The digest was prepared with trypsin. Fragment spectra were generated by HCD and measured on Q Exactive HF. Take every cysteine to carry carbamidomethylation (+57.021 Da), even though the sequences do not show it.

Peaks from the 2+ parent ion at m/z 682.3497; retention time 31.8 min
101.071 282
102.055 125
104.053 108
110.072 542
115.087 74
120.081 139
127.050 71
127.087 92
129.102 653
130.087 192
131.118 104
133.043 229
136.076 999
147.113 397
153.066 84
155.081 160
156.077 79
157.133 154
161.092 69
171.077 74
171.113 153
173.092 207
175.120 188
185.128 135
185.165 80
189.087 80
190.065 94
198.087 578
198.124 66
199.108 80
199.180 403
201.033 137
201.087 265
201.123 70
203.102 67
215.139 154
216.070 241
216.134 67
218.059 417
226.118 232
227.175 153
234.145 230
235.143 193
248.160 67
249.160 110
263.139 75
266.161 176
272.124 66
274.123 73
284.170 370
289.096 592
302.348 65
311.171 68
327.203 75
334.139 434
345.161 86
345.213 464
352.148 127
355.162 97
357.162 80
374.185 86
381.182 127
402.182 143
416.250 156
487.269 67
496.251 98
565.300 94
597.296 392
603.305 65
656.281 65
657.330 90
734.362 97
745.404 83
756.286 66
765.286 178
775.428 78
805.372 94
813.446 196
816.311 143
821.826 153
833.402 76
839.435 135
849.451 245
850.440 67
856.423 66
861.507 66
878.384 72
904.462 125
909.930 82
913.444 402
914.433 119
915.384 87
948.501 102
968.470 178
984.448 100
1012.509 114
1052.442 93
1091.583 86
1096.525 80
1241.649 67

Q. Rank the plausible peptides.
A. LGPQEYM[Oxidation]IAPTK (prob. 99%)

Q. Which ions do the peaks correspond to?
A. {"imm Q": 101.071, "imm E": 102.055, "imm M": 104.053, "y1-H2O+": 129.102, "y1-NH3+": 130.087, "imm Y": 136.076, "y1+": 147.113, "b2+": 171.113, "y2+": 248.160, "y3-H2O+": 327.203, "y3+": 345.213, "int(PQE)": 355.162, "y4+": 416.250, "y10-CH4SO++": 565.300, "y10++": 597.296, "y7-CH4SO+": 775.428, "y7+": 839.435, "y8+": 968.470, "y9+": 1096.525}

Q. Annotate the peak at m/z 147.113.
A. The ion y1+ accounts for m/z 147.113: the last residue (K), charge 1+.

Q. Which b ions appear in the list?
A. b2.